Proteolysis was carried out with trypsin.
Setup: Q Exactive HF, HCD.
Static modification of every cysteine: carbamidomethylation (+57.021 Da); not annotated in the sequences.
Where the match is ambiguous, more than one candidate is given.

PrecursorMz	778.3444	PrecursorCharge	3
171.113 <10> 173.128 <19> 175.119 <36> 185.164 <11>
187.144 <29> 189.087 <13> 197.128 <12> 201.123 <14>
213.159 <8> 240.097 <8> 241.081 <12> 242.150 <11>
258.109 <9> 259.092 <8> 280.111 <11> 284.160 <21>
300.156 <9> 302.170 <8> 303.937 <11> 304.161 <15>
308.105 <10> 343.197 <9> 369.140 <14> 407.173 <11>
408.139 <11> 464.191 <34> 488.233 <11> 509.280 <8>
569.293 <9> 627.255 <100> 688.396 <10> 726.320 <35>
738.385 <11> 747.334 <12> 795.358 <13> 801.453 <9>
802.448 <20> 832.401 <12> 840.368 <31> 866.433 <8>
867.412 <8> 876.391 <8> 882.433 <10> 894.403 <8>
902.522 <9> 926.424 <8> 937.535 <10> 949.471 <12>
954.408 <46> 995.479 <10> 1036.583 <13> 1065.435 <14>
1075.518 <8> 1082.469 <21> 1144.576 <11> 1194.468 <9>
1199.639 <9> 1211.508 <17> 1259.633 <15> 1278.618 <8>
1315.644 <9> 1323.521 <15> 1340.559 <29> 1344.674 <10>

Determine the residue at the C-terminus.
Arginine, R.

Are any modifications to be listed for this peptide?
No, nothing to report.

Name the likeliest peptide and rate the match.
TSLADVCFVEEQNNVYCER
Chance of being right: 99%
Competing matches: n/a

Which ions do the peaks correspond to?
173.128 int(SL-CO), 175.119 y1, 189.087 b2, 201.123 int(SL), 240.097 int(EQ-H2O), 241.081 int(EE-H2O), 258.109 int(EQ), 259.092 int(EE), 280.111 int(CF-CO), 284.160 b3-H2O, 300.156 int(LAD), 302.170 b3, 304.161 y2, 308.105 int(CF), 407.173 int(VCF), 464.191 y3, 488.233 b5, 569.293 b6-H2O, 627.255 y4, 726.320 y5, 747.334 b7, 840.368 y6, 876.391 b8-H2O, 894.403 b8, 954.408 y7, 1065.435 y8-NH3, 1082.469 y8, 1211.508 y9, 1323.521 y10-NH3, 1340.559 y10

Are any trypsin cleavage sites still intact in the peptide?
None.

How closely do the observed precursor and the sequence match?
+0.6 ppm, based on a calculated m/z of 778.3439.

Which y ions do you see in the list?
y1, y2, y3, y4, y5, y6, y7, y8, y9 and y10.

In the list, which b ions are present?
b2, b3, b5, b7 and b8.